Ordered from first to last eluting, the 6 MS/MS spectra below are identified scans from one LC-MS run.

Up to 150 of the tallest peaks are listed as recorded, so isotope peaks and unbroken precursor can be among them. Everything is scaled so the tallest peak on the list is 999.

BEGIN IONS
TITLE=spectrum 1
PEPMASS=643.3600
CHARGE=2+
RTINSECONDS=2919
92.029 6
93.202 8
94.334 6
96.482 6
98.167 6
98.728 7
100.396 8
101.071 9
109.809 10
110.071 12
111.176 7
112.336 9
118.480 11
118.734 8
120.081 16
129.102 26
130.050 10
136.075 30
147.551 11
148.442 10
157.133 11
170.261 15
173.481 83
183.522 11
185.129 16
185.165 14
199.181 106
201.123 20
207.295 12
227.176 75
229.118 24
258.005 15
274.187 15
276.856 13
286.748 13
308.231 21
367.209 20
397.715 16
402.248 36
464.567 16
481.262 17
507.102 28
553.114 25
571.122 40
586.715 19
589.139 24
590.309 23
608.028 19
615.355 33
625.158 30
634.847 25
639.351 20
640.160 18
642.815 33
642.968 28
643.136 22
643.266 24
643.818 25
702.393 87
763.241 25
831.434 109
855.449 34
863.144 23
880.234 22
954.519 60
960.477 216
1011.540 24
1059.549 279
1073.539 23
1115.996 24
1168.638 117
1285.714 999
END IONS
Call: ILVEESNVQRV
Est. probability: 0.99
Alternative assignments: n/a
Chemical formula: C55H96N16O19
Precursor mass error: +1.3 ppm
Intensity explained: 65%
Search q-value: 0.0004
Protein match: Serine/threonine-protein phosphatase 4 catalytic subunit (PPP4C, P60510)
Residues: 35-45
Organism: Homo sapiens
Residues the ladder does not order: N7-V8
Fragment assignments:
- imm Q, 101.071
- a2, 199.181
- b2, 227.176
- y2, 274.187
- b3-H2O, 308.231
- y3, 402.248
- y5, 615.355
- precursor-NH3^2+, 634.847
- y6, 702.393
- y7, 831.434
- y8, 960.477
- y9, 1059.549
- b10, 1168.638
- precursor, 1285.714

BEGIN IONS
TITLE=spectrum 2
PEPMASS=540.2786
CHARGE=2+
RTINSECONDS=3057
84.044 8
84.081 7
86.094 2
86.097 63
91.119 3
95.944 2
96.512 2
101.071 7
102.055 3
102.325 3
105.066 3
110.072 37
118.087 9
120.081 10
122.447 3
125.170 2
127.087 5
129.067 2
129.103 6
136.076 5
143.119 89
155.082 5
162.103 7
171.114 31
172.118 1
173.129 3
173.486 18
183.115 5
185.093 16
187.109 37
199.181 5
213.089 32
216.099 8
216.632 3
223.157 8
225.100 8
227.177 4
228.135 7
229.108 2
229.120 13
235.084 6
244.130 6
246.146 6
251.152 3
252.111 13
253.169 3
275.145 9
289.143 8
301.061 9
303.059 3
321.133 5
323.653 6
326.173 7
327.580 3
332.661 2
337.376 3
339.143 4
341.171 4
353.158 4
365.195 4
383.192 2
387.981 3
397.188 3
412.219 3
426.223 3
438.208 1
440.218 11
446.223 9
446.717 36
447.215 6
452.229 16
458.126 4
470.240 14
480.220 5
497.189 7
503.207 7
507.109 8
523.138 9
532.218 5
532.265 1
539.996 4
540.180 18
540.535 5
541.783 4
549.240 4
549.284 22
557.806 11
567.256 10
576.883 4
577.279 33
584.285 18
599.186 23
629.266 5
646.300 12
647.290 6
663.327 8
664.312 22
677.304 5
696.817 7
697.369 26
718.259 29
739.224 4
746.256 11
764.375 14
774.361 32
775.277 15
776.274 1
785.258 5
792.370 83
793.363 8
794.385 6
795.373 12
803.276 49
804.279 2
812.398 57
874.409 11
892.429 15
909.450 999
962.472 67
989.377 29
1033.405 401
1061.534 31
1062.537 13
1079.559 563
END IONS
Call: GLPDLNHSQV
Est. probability: 0.99
Alternative assignments: n/a
Chemical formula: C46H74N14O16
Precursor mass error: +1.8 ppm
Intensity explained: 66%
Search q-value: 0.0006
Protein match: Regulator of nonsense transcripts 1 (UPF1, Q92900)
Residues: 478-487
Organism: Homo sapiens
Residues the ladder does not order: G1-L2, H7-S8
Fragment assignments:
- imm Q-NH3, 84.044
- imm L/I, 86.097
- imm Q, 101.071
- imm H, 110.072
- y1, 118.087
- a2, 143.119
- b2, 171.114
- b2 isotope, 172.118
- internal PD-CO, 185.093
- internal PD, 213.089
- internal SQ, 216.099
- internal HS, 225.100
- y2-H2O, 228.135
- y2-NH3, 229.120
- y2, 246.146
- internal NH, 252.111
- internal NHS-H2O, 321.133
- internal LPD, 326.173
- internal NHS, 339.143
- internal HSQ, 353.158
- b7-H2O^2+, 365.195
- b4, 383.192
- internal PDLN, 440.218
- y8-H2O^2+, 446.223
- y8-NH3^2+, 446.717
- y8-NH3^2+ isotope, 447.215
- y4-H2O, 452.229
- y4, 470.240
- y5-NH3, 567.256
- internal PDLNH, 577.279
- y5, 584.285
- internal PDLNHS, 664.312
- y6, 697.369
- y7-H2O, 794.385
- y7-NH3, 795.373
- y7, 812.398
- y8-NH3, 892.429
- y8, 909.450
- b9, 962.472
- precursor, 1079.559

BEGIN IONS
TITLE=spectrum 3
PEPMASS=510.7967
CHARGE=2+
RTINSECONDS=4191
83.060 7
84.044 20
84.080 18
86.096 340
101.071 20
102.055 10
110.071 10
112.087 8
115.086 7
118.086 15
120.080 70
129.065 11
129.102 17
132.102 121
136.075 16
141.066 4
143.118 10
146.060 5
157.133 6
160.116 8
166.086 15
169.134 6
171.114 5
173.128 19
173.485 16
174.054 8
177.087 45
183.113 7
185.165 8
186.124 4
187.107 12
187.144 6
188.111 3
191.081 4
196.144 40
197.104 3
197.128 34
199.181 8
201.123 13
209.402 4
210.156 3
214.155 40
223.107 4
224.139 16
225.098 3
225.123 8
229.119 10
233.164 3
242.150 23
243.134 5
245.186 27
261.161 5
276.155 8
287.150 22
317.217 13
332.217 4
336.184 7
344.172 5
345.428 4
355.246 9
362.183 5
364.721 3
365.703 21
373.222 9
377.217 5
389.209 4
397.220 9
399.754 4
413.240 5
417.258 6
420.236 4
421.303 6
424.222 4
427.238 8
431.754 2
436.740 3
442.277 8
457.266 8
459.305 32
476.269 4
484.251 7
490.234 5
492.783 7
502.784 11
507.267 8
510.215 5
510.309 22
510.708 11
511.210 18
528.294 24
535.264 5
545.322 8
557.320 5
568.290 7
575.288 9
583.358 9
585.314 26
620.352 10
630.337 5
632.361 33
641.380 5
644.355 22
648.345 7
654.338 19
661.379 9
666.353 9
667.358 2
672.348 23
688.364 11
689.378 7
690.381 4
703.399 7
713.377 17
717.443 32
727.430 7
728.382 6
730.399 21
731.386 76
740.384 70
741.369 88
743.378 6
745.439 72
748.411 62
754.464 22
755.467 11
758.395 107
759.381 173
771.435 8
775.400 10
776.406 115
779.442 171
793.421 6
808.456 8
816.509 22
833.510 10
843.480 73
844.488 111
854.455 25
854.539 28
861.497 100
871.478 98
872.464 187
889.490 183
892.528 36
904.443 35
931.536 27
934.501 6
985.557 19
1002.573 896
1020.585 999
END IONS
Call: QLFRGSSLL
Est. probability: 0.99
Alternative assignments: n/a
Chemical formula: C46H77N13O13
Precursor mass error: +2.4 ppm
Intensity explained: 54%
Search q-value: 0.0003
Protein match: Mitochondrial carrier homolog 1 (MTCH1, Q9NZJ7)
Residues: 368-376
Organism: Homo sapiens
Residues the ladder does not order: F3-R4, G5-S6
Fragment assignments:
- imm Q-NH3, 84.044
- imm L/I, 86.096
- a1, 101.071
- imm R-NH3, 112.087
- imm F, 120.080
- y1, 132.102
- a2, 214.155
- b2-H2O, 224.139
- b2-NH3, 225.123
- b2, 242.150
- y2, 245.186
- y3, 332.217
- b6-H2O^2+, 336.184
- internal LFR, 417.258
- b8-NH3^2+, 436.740
- y5, 476.269
- b4-NH3, 528.294
- b4, 545.322
- b5-NH3, 585.314
- a6, 661.379
- b6-NH3, 672.348
- b6, 689.378
- b6 isotope, 690.381
- a7, 748.411
- b7-H2O, 758.395
- b7-NH3, 759.381
- b7, 776.406
- y7, 779.442
- a8, 861.497
- b8-H2O, 871.478
- b8-NH3, 872.464
- b8, 889.490
- y8, 892.528
- precursor, 1020.585

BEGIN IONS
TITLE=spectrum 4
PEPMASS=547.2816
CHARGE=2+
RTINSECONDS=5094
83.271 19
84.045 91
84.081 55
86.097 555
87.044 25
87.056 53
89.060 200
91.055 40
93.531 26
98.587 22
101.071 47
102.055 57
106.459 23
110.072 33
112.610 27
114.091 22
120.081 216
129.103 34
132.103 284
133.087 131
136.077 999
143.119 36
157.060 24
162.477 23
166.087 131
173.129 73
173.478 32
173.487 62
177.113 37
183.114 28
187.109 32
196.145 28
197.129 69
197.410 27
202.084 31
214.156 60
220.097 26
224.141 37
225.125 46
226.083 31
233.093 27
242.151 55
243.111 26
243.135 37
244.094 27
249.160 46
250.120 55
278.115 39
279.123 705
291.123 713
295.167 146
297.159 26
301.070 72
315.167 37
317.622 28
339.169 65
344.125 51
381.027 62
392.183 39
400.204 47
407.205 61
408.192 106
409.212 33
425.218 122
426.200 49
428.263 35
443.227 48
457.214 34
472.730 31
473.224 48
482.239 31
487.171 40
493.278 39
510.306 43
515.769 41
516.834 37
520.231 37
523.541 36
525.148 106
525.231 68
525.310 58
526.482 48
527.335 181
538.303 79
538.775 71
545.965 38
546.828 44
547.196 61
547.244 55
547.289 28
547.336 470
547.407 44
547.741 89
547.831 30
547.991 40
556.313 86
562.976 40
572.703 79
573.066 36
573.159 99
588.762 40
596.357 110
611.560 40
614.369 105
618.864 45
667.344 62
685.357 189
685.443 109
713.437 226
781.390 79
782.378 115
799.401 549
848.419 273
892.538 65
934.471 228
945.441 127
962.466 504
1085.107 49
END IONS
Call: QLNSIENYL
Est. probability: 0.99
Alternative assignments: n/a
Chemical formula: C48H76N12O17
Precursor mass error: +3.2 ppm
Intensity explained: 44%
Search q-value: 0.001
Protein match: Atos homolog protein A (ATOSA, Q32MH5)
Residues: 719-727
Organism: Homo sapiens
Residues the ladder does not order: Q1-L2, N3-S4
Fragment assignments:
- imm E-H2O, 84.045
- imm L/I, 86.097
- imm N, 87.056
- a1, 101.071
- imm E, 102.055
- y1-H2O, 114.091
- y1, 132.103
- imm Y, 136.077
- internal NS, 202.084
- a2, 214.156
- b2-H2O, 224.141
- b2-NH3, 225.125
- internal EN-H2O, 226.083
- b2, 242.151
- internal IE, 243.135
- internal EN, 244.094
- internal NY-CO, 250.120
- internal NY, 278.115
- y2, 295.167
- internal LNS-H2O, 297.159
- internal LNS, 315.167
- b3-NH3, 339.169
- y3-NH3, 392.183
- y3, 409.212
- b4-H2O, 425.218
- b4-NH3, 426.200
- b4, 443.227
- b5-H2O, 538.303
- precursor-NH3^2+, 538.775
- b5, 556.313
- b6-H2O, 667.344
- b6, 685.357
- b7-H2O, 781.390
- b7-NH3, 782.378
- b7, 799.401
- a8, 934.471
- b8-NH3, 945.441
- b8, 962.466

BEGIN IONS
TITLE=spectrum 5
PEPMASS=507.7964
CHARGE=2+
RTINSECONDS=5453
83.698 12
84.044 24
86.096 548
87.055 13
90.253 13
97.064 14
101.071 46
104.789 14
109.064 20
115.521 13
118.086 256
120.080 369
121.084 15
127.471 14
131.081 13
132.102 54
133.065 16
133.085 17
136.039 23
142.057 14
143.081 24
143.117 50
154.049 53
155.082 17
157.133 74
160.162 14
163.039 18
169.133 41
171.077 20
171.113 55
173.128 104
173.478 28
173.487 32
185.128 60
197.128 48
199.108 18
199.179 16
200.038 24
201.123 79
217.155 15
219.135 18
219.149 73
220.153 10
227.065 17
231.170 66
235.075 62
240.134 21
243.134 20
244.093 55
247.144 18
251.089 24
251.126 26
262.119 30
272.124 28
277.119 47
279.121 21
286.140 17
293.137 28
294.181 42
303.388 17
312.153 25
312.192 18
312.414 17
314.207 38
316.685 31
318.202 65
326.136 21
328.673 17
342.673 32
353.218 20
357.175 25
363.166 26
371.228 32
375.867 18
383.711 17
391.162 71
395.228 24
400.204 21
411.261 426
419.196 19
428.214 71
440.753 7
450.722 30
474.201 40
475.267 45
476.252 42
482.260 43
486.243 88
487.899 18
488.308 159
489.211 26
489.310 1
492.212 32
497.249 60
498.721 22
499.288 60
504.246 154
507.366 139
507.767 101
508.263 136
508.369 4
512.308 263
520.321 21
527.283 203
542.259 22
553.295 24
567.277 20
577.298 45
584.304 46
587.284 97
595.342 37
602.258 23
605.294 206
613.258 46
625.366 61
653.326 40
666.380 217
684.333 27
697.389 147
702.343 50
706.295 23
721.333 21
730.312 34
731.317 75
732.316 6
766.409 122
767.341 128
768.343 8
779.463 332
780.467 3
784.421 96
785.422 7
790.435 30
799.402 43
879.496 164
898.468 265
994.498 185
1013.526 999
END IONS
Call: ALQDVGISLV
Est. probability: 0.99
Alternative assignments: n/a
Chemical formula: C45H79N11O15
Precursor mass error: +2.5 ppm
Intensity explained: 25%
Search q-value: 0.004
Protein match: Intermembrane lipid transfer protein VPS13A (VPS13A, Q96RL7)
Residues: 2527-2536
Organism: Homo sapiens
Residues the ladder does not order: A1-L2, Q3-D4
Fragment assignments:
- imm Q-NH3, 84.044
- imm L/I, 86.096
- imm Q, 101.071
- y1, 118.086
- a2, 157.133
- b2, 185.128
- y2, 231.170
- internal DVG, 272.124
- internal ISL, 314.207
- y3, 318.202
- internal LQD, 357.175
- internal GISL, 371.228
- b4, 428.214
- y5, 488.308
- y5 isotope, 489.310
- a5, 499.288
- b5, 527.283
- b6-NH3, 567.277
- b6, 584.304
- b7, 697.389
- b8-H2O, 766.409
- b8, 784.421
- b8 isotope, 785.422
- b9-H2O, 879.496

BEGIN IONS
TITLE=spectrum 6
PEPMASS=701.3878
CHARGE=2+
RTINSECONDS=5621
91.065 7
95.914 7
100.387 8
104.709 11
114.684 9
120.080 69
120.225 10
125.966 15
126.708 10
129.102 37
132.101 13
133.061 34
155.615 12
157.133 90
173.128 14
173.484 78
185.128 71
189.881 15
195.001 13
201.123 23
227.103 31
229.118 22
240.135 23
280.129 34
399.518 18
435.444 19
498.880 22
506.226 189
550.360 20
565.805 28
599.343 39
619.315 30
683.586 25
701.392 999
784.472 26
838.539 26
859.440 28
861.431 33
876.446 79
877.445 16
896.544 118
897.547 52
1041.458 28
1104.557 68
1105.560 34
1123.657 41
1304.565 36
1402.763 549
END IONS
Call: ALLDLEKLPEFN
Est. probability: 0.99
Alternative assignments: n/a
Chemical formula: C65H104N14O20
Precursor mass error: +4.2 ppm
Intensity explained: 27%
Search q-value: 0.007
Protein match: Nondiscriminating glutamyl-tRNA synthetase EARS2, mitochondrial (EARS2, Q5JPH6)
Residues: 344-355
Organism: Homo sapiens
Residues the ladder does not order: A1-L2, D4-L5, E6-L8, P9-E10
Fragment assignments:
- imm F, 120.080
- y1, 133.061
- a2, 157.133
- b2, 185.128
- y2, 280.129
- y4, 506.226
- y7, 876.446
- y7 isotope, 877.445
- b8, 896.544
- b8 isotope, 897.547
- y9, 1104.557
- y9 isotope, 1105.560

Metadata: The analysed material came from Homo sapiens. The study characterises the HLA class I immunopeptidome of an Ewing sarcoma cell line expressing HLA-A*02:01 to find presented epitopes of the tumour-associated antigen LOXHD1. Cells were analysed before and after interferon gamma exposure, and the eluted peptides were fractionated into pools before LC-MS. Sample details: run type: fraction series; strain: SK-N-MC expressing HLA-A*02:01; material: cells; health: Ewing sarcoma; treatment: untreated; extract: HLA class I peptides (bb7.2 immunoprecipitation); fraction: 6. A protease was not used on the sample before the peptides were measured. Acquired on Orbitrap Fusion.